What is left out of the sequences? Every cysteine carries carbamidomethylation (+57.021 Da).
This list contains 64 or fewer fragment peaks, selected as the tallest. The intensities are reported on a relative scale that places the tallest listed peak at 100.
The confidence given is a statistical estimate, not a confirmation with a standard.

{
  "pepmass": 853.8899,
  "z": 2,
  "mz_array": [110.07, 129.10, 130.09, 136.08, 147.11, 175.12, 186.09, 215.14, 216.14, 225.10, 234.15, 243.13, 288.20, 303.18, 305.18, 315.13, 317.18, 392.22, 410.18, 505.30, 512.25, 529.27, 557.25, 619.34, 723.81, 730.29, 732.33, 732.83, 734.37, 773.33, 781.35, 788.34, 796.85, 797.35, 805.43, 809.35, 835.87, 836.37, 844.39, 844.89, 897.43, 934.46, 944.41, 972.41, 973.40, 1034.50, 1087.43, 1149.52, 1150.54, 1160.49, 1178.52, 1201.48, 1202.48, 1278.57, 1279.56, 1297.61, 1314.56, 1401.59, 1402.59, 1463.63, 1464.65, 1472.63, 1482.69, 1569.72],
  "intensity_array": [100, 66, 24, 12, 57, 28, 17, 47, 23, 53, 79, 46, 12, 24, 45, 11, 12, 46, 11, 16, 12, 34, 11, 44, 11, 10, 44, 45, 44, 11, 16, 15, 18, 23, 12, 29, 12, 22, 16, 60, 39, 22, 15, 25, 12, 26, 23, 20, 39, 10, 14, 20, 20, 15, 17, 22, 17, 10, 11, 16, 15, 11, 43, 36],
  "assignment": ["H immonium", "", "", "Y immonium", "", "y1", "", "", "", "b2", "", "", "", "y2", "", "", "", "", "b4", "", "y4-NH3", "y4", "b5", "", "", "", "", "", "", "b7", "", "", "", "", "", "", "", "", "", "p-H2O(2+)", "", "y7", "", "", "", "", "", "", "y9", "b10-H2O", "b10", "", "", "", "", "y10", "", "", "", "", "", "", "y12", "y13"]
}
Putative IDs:
* HSGQFTDEYLPEQR, probability 99%
PTMs: none; Chemical formula: C74H107N21O26; Calculated monoisotopic mass: 1705.7696 Da; Backbone bonds with an ion: 8 of 13; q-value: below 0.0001; Stretches of unproven order: G3-Q4, T6-D7, E8-L10, P11-E12

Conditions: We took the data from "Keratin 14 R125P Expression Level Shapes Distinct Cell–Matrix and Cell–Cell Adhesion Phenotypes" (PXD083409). Source organism: Homo sapiens. Sample conditions: material: integrin adhesion complexes from keratinocytes; time: 72 h culture; extract: DTBP-crosslinked integrin adhesion complex isolation, in-gel trypsin digestion. Digest: trypsin. The mass spectrometer was Q Exactive HF.